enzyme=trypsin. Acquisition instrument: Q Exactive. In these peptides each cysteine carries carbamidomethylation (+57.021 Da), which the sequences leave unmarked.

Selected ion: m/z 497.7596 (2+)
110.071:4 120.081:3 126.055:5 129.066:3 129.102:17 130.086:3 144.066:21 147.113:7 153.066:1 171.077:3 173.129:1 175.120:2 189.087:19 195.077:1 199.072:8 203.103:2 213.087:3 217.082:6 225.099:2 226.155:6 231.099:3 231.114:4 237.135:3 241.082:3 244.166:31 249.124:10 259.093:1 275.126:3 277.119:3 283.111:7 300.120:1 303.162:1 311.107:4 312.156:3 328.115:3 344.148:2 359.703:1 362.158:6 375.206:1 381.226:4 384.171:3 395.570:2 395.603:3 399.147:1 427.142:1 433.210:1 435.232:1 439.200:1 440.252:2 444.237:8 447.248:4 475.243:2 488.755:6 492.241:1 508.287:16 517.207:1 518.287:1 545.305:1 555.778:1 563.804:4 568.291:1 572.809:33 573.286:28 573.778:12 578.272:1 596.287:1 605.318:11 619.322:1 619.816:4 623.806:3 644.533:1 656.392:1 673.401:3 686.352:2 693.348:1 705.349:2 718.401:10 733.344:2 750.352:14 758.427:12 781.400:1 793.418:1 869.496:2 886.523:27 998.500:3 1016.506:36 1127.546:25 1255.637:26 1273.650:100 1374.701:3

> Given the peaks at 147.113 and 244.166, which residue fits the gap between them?
A residue mass of 97.053, that of proline (P), matches the observed gap of 97.053.

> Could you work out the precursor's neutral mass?
993.505 Da, from (m/z − 1.00728) × 2.

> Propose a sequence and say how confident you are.
EFLSHHPK
Conf.: very strong
Not ruled out: none found

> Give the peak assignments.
{"y2": 244.166, "y1-H2O": 129.102, "y5": 605.318, "a2": 249.124, "y6": 718.401, "y1": 147.113, "precursor-H2O(2+)": 488.755, "y2-H2O": 226.155, "imm H": 110.071, "y3": 381.226, "b2": 277.119, "y1-NH3": 130.086, "imm F": 120.081, "b6-H2O": 733.344, "b5-H2O": 596.287, "y4": 518.287, "y5(2+)": 303.162, "y6(2+)": 359.703}
Probable second peptide in the scan: DTEEEGREQLRK (3+), giving b2 217.082, y5 673.401, y7 886.523, y10 1273.650, y11 1374.701